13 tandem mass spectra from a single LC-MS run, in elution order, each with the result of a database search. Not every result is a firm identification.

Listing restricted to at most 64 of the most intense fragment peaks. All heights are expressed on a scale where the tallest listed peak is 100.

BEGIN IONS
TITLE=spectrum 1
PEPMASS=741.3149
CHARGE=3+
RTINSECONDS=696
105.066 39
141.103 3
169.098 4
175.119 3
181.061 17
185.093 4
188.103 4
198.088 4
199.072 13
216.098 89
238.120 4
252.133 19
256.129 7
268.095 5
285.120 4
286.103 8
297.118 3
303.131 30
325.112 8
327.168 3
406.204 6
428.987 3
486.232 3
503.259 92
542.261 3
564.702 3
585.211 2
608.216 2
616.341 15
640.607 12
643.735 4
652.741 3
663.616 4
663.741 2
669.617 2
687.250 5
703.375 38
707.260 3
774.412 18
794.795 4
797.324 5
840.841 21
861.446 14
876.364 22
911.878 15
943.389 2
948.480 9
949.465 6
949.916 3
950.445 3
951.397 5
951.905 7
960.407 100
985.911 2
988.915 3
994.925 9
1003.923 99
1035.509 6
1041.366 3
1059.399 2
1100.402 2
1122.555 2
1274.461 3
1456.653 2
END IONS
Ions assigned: y1 +R (175.119) | y4 +SSG (406.204) | y5 +P (503.259) | y5++ (252.133) | y6 +L (616.341) | y7 +S (703.375) | y8 +A (774.412) | y9 +S (861.446) | y10 +S (948.480) | y11 +S (1035.509) | y16++ (797.324) | y17++ +S (840.841) | y18++ +A (876.364) | y19++ +A (911.878) | y20++ +P (960.407) | y20+++ (640.607) | y21++ +S (1003.923) | y21+++ (669.617) | b2 +SQ (216.098) | b3 +S (303.131) | b6 +PAA (542.261) | b11 (1100.402) | b13 +SS (1274.461) | y5-NH3 (486.232) | y20-H2O++ (951.397) | y21-H2O++ (994.925) | b2-H2O (198.088) | b2-NH3 (199.072) | b3-H2O (285.120) | b3-NH3 (286.103) | a2 (188.103) | internal-PA-CO (141.103) | internal-PA (169.098) | internal-SP (185.093) | internal-SPA-H2O (238.120) | internal-SPA (256.129) | internal-SPAA (327.168) | y20-H2O++ isotope (951.905)
First choice: SQSPAASDC[+57.0215]SSSSSSASLPSSGR with a sodium ion in place of a proton (+21.982 Da) (unlocalised), highly likely, 90%

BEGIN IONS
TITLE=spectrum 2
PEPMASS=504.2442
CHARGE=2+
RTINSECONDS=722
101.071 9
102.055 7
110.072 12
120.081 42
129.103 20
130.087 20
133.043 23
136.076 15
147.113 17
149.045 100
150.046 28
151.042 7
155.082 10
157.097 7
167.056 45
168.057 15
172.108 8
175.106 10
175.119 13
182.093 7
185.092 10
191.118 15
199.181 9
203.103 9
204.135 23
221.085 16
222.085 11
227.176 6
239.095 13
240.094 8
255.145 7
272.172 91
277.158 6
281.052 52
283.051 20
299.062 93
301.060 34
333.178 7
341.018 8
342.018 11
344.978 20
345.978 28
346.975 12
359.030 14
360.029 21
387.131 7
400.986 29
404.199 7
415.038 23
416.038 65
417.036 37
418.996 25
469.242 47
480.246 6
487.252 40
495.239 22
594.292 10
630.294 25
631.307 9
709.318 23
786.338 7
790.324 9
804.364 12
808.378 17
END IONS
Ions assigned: y1 +K (147.113) | y2 +G (204.135) | y3 +E (333.178) | y4 +F (480.246) | y5 +N (594.292) | y6 +D (709.318) | y7 +V (808.378) | b7 (804.364) | y1-H2O (129.103) | y1-NH3 (130.087) | b2-H2O (182.093) | b7-H2O (786.338) | a1 (101.071) | a2 (172.108) | parent-H2O++ (495.239) | E immonium (102.055) | F immonium (120.081)
First choice: QAVDNFEGK, almost certain, 98%

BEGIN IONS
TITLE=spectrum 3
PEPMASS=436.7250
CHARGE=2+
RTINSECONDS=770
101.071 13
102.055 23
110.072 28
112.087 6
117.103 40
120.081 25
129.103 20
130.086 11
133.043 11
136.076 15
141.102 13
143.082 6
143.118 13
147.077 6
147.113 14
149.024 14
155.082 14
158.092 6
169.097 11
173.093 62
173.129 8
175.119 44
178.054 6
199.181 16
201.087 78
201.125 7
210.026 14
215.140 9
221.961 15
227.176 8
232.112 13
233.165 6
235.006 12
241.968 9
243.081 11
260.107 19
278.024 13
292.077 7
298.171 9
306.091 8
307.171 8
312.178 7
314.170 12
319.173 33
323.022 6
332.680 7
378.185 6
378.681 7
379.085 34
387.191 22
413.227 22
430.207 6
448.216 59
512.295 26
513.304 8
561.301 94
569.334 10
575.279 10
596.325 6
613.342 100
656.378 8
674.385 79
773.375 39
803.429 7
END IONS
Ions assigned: y1 +R (175.119) | y2 +H (312.178) | y3 +T (413.227) | y4 +V (512.295) | y5 +T (613.342) | y6 +C[+57.0215] (773.375) | y6++ (387.191) | b2 +VC[+57.0215] (260.107) | y1-NH3 (158.092) | y5-H2O++ (298.171) | y6-H2O++ (378.185) | y6-NH3++ (378.681) | a2 (232.112) | H immonium (110.072) | R-NH3 immonium (112.087) | C(cam) immonium (133.043)
First choice: VC[+57.0215]TVTHR, almost certain, 99%

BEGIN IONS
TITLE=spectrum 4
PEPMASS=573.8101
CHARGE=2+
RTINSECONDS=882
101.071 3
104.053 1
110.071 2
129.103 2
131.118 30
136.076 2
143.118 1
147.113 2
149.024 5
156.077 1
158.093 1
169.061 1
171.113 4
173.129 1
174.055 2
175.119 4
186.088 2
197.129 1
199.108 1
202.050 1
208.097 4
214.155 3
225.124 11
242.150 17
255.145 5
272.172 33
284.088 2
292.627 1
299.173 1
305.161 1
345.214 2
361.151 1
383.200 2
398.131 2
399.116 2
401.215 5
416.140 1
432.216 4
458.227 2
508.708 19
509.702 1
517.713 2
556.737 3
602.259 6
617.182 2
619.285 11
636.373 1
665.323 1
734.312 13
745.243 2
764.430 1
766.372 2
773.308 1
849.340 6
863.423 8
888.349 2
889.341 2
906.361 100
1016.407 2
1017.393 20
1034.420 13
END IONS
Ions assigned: y1 +R (175.119) | y6 (665.323) | y7 +T (766.372) | y8 +P (863.423) | y8++ (432.216) | b2 +VA (171.113) | y1-NH3 (158.093) | a2 (143.118)
First choice: VALPTNTTSSR, highly likely, 85%

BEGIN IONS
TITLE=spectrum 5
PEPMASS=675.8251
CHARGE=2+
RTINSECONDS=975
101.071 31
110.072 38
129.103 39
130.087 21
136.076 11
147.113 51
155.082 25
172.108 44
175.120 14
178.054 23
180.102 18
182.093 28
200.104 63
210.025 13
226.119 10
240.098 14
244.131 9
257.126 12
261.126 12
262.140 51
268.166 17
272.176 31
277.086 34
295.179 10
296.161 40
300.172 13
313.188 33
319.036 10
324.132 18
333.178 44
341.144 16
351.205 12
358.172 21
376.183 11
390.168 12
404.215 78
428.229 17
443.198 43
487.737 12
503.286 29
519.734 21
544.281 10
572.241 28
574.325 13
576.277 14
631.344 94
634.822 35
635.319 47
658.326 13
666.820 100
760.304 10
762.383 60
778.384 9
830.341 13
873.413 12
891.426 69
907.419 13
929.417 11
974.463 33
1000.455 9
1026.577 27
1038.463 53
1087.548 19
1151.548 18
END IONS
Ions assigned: y1 +K (147.113) | y2 +D (262.140) | y3 +A (333.178) | y4 +A (404.215) | y5 +V (503.286) | y6 +A (574.325) | y7 +G (631.344) | y8 +M (762.383) | y9 +E (891.426) | y10 +M[+15.9949] (1038.463) | y10++ (519.734) | y11 +I (1151.548) | y11++ (576.277) | b2 +QA (200.104) | b3 +I (313.188) | y1-H2O (129.103) | y1-NH3 (130.087) | y2-H2O (244.131) | y9-H2O (873.413) | y10-CH4SO (974.463) | y10-CH4SO++ (487.737) | y11-CH4SO (1087.548) | y11-CH4SO++ (544.281) | b2-H2O (182.093) | b3-H2O (295.179) | b3-NH3 (296.161) | b4-NH3 (443.198) | b5-NH3 (572.241) | b7-NH3 (760.304) | b9-H2O (929.417) | b10-H2O (1000.455) | a1 (101.071) | a2 (172.108) | parent-H2O++ (666.820) | internal-IM[+15.9949] (261.126) | internal-M[+15.9949]E (277.086) | internal-IM[+15.9949]E (390.168)
First choice: QAIM[+15.9949]EMGAVAADK, almost certain, 99%

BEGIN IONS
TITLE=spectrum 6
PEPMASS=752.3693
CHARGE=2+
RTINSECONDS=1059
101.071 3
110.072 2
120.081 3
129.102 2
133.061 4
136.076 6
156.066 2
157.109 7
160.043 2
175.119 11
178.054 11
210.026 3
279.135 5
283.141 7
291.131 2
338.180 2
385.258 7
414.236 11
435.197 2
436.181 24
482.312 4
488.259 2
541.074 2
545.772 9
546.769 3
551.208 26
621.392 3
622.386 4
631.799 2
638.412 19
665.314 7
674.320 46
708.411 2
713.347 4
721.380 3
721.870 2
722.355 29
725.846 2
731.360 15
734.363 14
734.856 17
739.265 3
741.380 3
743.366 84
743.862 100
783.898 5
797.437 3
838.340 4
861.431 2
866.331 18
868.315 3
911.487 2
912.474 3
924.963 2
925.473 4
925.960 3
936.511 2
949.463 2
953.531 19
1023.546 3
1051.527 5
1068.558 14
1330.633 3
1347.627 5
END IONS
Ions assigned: y1 +R (175.119) | y3 +PL (385.258) | y5 +PR (638.412) | y7 +WE (953.531) | y8 +D (1068.558) | y10++ +GD[+21.9819] (631.799) | b4 (436.181) | b5 +D (551.208) | b7 +WE (866.331) | b11++ (665.314) | y1-H2O (157.109) | y7-NH3 (936.511) | y8-NH3 (1051.527) | a7 (838.340) | parent-H2O++ (743.366) | parent-NH3++ (743.862) | Q immonium (101.071)
First choice: IQGDDWEPRPLR with a sodium ion in place of a proton (+21.982 Da); the site is not settled, highly likely, 90%

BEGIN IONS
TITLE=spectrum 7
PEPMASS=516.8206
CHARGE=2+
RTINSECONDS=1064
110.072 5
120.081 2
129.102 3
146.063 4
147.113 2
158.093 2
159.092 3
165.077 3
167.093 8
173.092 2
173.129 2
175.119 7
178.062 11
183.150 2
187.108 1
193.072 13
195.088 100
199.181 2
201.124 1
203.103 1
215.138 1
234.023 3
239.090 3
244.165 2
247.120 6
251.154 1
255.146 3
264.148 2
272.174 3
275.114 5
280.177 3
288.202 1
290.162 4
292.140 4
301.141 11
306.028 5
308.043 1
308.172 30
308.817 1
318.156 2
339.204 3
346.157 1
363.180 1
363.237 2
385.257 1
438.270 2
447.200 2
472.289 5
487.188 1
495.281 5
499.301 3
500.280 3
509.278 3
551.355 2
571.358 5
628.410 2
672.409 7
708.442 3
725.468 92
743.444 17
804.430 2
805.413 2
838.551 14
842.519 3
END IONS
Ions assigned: y1 +R (175.119) | y2 +I (288.202) | y5 +IQV (628.410) | y6 +P (725.468) | y6++ (363.237) | y7 +I (838.551) | b2 +GH (195.088) | b3 +I (308.172) | y1-NH3 (158.093) | y6-NH3 (708.442) | b3-H2O (290.162) | a2 (167.093) | a3 (280.177) | internal-PIQ (339.204) | internal-PIQV (438.270) | internal-PIQVI (551.355) | H immonium (110.072)
First choice: GHIPIQVIR, almost certain, 98%

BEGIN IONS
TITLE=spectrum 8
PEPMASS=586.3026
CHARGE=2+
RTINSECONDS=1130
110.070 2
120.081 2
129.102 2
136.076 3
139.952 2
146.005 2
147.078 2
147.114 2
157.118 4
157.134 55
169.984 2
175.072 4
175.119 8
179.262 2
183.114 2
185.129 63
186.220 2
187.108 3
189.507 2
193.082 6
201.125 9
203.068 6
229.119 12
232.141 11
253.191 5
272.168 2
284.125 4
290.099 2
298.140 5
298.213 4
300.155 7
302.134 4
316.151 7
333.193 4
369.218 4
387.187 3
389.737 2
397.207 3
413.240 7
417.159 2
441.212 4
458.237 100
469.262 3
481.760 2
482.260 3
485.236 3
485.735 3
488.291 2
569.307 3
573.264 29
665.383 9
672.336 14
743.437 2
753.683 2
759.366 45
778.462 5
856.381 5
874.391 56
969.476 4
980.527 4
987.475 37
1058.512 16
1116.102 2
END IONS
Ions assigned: y1 +R (175.119) | y2 +G (232.141) | y4 +PE (458.237) | y5 +D (573.264) | y6 +V (672.336) | y7 +S (759.366) | y8 +D (874.391) | y9 +L (987.475) | y10 +A (1058.512) | b2 +LA (185.129) | b3 +L (298.213) | b4 +D (413.240) | y4-NH3 (441.212) | y8-H2O (856.381) | y9-H2O++ (485.236) | b5-H2O (482.260) | a2 (157.134) | internal-DS-CO (175.072) | internal-SV (187.108) | internal-LD-CO (201.125) | internal-DS (203.068) | internal-LD (229.119) | internal-PEG (284.125) | internal-LDS-H2O (298.140) | internal-ALD (300.155) | internal-DSV (302.134) | internal-LDS (316.151) | internal-ALDS (387.187) | internal-DSVD (417.159) | y9-H2O++ isotope (485.735)
First choice: LALDSVDPEGR, almost certain, 99%

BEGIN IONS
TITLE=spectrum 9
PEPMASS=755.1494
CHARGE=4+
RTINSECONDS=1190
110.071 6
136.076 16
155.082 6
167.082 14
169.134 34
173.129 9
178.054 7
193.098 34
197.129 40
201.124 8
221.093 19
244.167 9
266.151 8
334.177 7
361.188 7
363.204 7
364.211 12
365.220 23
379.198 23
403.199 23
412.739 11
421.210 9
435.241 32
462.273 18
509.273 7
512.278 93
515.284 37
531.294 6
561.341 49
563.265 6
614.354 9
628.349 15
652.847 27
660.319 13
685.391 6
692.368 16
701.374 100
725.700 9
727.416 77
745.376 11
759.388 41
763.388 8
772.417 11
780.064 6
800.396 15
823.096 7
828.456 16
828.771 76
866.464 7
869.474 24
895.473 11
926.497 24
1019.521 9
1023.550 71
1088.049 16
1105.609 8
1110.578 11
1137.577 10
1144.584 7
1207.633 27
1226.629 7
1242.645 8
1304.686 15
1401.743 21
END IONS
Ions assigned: y6 (759.388) | y18++ (1019.521) | y19++ +H (1088.049) | y19+++ (725.700) | y20++ +I (1144.584) | y20+++ (763.388) | y22++ +PV (1242.645) | y22+++ (828.771) | y23+++ +I (866.464) | y24+++ +S (895.473) | b2 +GY (221.093) | b3 +I (334.177) | b4 +S (421.210) | b19+++ (692.368) | y10-NH3++ (563.265) | b4-H2O (403.199) | a2 (193.098) | H immonium (110.071) | Y immonium (136.076)
First choice: GYISIPVIHEQNVTRPAAQPSFHQAQ[+0.9840]K, less likely, 15%; else GYISIPVIHEQNVTRPAAQPSFHQ[+0.9840]AQK, less likely, 10%; else GYISIPVIHEQN[+0.9840]VTRPAAQPSFHQAQK, less likely, 5%
Same sequence; the site is what is uncertain.

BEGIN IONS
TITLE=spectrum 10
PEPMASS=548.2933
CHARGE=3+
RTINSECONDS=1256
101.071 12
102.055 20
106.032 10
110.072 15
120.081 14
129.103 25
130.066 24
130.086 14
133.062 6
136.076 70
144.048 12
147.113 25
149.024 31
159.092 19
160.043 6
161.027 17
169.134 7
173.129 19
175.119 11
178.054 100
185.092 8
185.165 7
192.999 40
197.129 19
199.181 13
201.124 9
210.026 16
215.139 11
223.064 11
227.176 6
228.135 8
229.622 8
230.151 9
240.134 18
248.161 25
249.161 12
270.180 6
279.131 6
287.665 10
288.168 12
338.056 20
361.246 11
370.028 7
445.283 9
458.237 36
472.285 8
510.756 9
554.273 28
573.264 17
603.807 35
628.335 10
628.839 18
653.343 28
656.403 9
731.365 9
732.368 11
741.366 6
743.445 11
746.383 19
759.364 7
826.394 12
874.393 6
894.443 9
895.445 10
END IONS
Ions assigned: y1 +R (175.119) | y4 +PEG (458.237) | y4++ (229.622) | y5 +D (573.264) | y7 +SV (759.364) | y8 +D (874.393) | b2 +TK (230.151) | b6 (656.403) | E immonium (102.055)
First choice: TKELLALDSVDPEGR, highly likely, 90%

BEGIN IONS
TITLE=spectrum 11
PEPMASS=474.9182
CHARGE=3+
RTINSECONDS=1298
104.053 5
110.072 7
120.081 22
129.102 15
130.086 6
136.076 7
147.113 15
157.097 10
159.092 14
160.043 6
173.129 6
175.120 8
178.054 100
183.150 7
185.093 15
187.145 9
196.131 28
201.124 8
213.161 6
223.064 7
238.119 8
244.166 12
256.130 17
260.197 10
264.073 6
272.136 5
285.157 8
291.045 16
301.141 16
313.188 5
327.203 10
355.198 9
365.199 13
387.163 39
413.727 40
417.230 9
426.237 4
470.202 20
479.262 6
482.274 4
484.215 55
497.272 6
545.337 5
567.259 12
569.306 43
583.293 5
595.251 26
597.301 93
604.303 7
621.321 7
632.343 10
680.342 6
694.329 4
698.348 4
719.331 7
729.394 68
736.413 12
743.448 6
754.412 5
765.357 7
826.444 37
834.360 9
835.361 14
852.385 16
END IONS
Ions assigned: y1 +K (147.113) | y2 +I (260.197) | y5 +GWE (632.343) | y6 +P (729.394) | y6++ (365.199) | y7 +P (826.444) | y7++ (413.727) | b2 +DR (272.136) | b3 +D (387.163) | b4 +P (484.215) | b5 +L (597.301) | y1-H2O (129.102) | y1-NH3 (130.086) | a5 (569.306) | internal-PGWE (470.202) | internal-RDPL (482.274) | internal-PPGWE (567.259) | internal-PPGWEI (680.342) | W immonium (159.092)
First choice: DRDPLPPGWEIK, almost certain, 99%

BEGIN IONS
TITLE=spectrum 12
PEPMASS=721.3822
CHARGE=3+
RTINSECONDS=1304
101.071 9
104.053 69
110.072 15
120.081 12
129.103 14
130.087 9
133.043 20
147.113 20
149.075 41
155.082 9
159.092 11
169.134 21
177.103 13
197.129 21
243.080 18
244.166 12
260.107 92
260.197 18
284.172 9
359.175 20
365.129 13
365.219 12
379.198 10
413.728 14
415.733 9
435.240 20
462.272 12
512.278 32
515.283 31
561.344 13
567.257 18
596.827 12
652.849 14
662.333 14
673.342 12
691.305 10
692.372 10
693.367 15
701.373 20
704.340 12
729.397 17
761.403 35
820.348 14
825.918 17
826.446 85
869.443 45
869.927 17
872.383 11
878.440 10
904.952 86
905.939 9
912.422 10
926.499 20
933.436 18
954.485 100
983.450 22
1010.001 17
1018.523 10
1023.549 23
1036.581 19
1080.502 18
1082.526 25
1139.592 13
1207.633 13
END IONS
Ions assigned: y1 +K (147.113) | y2 +P (244.166) | y5 +PSS (515.283) | y9++ (435.240) | y10 +G (926.499) | y11 +P (1023.549) | y11++ (512.278) | y13 +PS (1207.633) | y14++ +P (652.849) | y15++ +P (701.373) | b2 +VP (197.129) | b4 +PA (365.219) | b5 +P (462.272) | b6 +V (561.344) | b8 +PC (761.403) | b12 (1139.592) | y1-H2O (129.103) | y1-NH3 (130.087) | y15-H2O++ (692.372) | a2 (169.134) | internal-PPPS (379.198)
First choice: VPPAPVPCPPPSPGPSAVPSSPK, almost certain, 99%

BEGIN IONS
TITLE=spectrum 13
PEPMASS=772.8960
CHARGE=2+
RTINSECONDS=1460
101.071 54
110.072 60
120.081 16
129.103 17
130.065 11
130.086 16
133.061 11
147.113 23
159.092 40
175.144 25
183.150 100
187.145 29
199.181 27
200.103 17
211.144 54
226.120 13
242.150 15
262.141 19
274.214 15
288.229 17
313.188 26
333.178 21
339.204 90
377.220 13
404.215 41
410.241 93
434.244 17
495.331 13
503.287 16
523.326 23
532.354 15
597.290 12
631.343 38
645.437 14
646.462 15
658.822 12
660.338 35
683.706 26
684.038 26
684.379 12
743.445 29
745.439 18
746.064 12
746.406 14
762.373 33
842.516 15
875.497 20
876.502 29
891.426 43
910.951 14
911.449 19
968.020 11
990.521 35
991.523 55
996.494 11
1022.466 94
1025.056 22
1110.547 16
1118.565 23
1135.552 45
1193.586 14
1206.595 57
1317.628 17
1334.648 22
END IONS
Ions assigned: y1 +K (147.113) | y2 +D (262.141) | y3 +A (333.178) | y4 +A (404.215) | y5 +V (503.287) | y7 +GA (631.343) | y9 +EM (891.426) | y10 +M (1022.466) | y11 +I (1135.552) | y12 +A (1206.595) | y13 +Q (1334.648) | b2 +PL (211.144) | b3 +Q (339.204) | b4 +A (410.241) | b5 +I (523.326) | y1-H2O (129.103) | y1-NH3 (130.086) | y13-NH3 (1317.628) | y13-H2O++ (658.822) | a2 (183.150) | a5 (495.331) | internal-QA (200.103) | internal-LQ (242.150) | internal-LQA (313.188) | Q immonium (101.071)
First choice: PLQAIMEMGAVAADK, almost certain, 99%

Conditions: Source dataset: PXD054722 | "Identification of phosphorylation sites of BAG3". Taxon: Homo sapiens. Experimental condition: strain: HEK293; material: cells; genotype: BAG3-FLAG + empty Myc vector; extract: anti-FLAG immunoprecipitate, BAG3 gel band, trypsin digest. The protease used was trypsin. Fragmentation was carried out by HCD, with Q Exactive as the instrument.